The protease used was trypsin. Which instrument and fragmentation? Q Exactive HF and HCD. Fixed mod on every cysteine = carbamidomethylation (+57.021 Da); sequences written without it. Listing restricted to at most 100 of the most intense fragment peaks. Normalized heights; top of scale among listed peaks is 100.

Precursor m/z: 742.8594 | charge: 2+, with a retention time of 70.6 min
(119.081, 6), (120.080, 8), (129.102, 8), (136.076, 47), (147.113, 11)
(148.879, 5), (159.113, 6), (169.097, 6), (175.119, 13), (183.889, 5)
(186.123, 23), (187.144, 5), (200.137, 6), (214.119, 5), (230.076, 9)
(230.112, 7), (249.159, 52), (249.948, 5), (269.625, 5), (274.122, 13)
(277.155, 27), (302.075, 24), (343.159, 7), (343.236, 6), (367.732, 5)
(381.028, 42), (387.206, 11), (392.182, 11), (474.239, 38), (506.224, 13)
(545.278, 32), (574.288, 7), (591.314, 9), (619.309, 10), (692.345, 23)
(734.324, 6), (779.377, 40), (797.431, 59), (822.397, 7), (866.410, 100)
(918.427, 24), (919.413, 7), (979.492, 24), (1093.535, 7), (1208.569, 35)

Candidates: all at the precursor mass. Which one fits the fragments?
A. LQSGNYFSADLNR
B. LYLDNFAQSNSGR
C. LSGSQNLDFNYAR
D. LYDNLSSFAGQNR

D - LYDNLSSFAGQNR.

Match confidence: 99%
Explained peaks: 120.080 is immonium F, 136.076 is immonium Y, 175.119 is y1, 230.076 is internal-DN, 249.159 is a2, 277.155 is b2, 343.159 is internal-DNL, 392.182 is b3, 474.239 is y4, 506.224 is b4, 545.278 is y5, 591.314 is a5, 619.309 is b5, 692.345 is y6, 779.377 is y7, 866.410 is y8, 979.492 is y9, 1093.535 is y10, 1208.569 is y11